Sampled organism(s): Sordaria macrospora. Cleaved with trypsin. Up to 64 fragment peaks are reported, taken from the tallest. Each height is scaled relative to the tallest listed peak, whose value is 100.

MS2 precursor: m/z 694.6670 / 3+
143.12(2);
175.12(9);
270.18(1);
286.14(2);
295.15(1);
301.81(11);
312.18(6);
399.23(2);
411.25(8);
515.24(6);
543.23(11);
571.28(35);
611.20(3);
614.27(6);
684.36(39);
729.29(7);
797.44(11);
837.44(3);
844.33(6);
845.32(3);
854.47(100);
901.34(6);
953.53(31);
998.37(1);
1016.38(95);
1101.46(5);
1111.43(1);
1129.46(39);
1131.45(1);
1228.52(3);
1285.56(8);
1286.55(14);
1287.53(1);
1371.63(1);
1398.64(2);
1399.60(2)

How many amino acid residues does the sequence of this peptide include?
18 residues in total.

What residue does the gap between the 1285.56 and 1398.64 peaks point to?
The gap amounts to 113.08; the matching residue is leucine or isoleucine (L/I) at residue mass 113.08.

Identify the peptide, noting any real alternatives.
(pyro)-QFFHADDGDIVGLLC(cam)VHR
Probability: 0.99

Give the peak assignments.
175.12 y1; 270.18 internal IVG; 286.14 y4++; 295.15 y2-NH3; 312.18 y2; 399.23 y6++; 411.25 y3; 515.24 a4; 543.23 b4; 571.28 y4; 614.27 b5; 684.36 y5; 729.29 b6; 797.44 y6; 837.44 y7-NH3; 844.33 b7; 854.47 y7; 901.34 b8; 953.53 y8; 998.37 b9-H2O; 1016.38 b9; 1101.46 a10; 1111.43 b10-H2O; 1129.46 b10; 1228.52 b11; 1285.56 b12; 1398.64 b13

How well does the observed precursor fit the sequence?
Expected m/z 694.6669; deviation +0.1 ppm.